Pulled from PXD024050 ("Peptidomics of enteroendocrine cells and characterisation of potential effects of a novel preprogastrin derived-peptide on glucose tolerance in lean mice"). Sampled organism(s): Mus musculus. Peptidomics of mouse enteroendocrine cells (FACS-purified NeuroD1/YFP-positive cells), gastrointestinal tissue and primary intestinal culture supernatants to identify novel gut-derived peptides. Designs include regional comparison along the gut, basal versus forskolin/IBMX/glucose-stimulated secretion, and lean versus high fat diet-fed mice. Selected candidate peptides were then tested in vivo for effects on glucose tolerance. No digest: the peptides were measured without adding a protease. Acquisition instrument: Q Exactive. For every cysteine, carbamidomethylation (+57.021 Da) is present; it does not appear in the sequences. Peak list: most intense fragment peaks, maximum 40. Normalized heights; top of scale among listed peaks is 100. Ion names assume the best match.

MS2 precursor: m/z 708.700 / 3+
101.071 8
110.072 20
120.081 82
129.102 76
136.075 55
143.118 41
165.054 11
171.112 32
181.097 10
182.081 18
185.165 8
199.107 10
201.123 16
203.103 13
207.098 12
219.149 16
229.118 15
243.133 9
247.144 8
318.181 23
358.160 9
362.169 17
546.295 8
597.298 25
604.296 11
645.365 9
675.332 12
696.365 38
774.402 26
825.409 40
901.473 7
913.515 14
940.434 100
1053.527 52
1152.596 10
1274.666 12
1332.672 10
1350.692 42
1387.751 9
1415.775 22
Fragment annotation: 120.08 = F immonium | 136.08 = Y immonium | 143.12 = a2 | 171.11 = b2 | 181.10 = internal PT-H2O | 182.08 = y1 | 199.11 = internal PT | 201.12 = internal TV | 219.15 = internal VF-CO | 229.12 = internal DL | 243.13 = internal LE | 247.14 = internal VF | 318.18 = b3 | 358.16 = internal DLE | 362.17 = internal FVD | 597.30 = y5 | 645.37 = b6 | 696.37 = y6 | 774.40 = b7 | 825.41 = y7 | 940.43 = y8 | 1053.53 = y9 | 1152.60 = y10 | 1332.67 = y12-H2O | 1350.69 = y12
Candidate: AVFVDLEPTVIDEVRTGTY
Confidence: 99%
Modified residues: none; Molecular formula: C96H150N22O32; Intensity explained: 75%; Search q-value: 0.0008; Precursor neutral mass: 2123.078 Da